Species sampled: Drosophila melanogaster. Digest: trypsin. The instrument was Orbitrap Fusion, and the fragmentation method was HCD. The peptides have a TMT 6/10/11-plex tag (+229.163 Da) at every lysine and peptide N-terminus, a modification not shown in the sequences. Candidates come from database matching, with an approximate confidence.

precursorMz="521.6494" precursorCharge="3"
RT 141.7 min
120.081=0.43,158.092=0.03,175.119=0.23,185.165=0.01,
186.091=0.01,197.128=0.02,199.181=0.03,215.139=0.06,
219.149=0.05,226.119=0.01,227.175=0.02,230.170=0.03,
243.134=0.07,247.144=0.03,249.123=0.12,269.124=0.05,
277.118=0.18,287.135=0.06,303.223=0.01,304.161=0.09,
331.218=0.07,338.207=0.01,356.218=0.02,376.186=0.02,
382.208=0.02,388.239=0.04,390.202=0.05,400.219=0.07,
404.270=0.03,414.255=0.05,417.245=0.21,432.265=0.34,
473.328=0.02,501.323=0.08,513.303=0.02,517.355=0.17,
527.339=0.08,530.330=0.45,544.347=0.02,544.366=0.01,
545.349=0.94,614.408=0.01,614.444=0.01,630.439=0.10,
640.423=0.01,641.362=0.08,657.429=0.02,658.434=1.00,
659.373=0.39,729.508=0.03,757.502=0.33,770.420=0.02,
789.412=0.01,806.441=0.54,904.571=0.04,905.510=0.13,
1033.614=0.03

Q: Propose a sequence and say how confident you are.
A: TTLLVFEILER (confidence 99%)

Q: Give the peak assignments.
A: 120.081 -> immonium F | 158.092 -> y(1)-NH3 | 175.119 -> y(1) | 197.128 -> TL-H2O internal | 199.181 -> LL-CO internal | 215.139 -> TL internal | 219.149 -> VF-CO internal | 227.175 -> LL internal | 230.170 -> intact tag | 243.134 -> EI internal | 247.144 -> VF internal | 249.123 -> FE-CO internal | 277.118 -> FE internal | 287.135 -> y(2)-NH3 | 303.223 -> a(1) | 304.161 -> y(2) | 331.218 -> b(1) | 338.207 -> EIL-H2O internal | 356.218 -> EIL internal | 376.186 -> VFE internal | 390.202 -> FEI internal | 400.219 -> y(3)-NH3 | 404.270 -> a(2) | 414.255 -> b(2)-H2O | 417.245 -> y(3) | 432.265 -> b(2) | 513.303 -> y(4)-NH3 | 517.355 -> a(3) | 527.339 -> b(3)-H2O | 530.330 -> y(4) | 545.349 -> b(3) | 630.439 -> a(4) | 640.423 -> b(4)-H2O | 641.362 -> y(5)-H2O | 658.434 -> b(4) | 659.373 -> y(5) | 729.508 -> a(5) | 757.502 -> b(5) | 789.412 -> y(6)-NH3 | 806.441 -> y(6) | 904.571 -> b(6) | 905.510 -> y(7) | 1033.614 -> b(7)

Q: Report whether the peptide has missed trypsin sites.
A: None were missed.

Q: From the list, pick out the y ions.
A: y1, y2, y3, y4, y5, y6 and y7.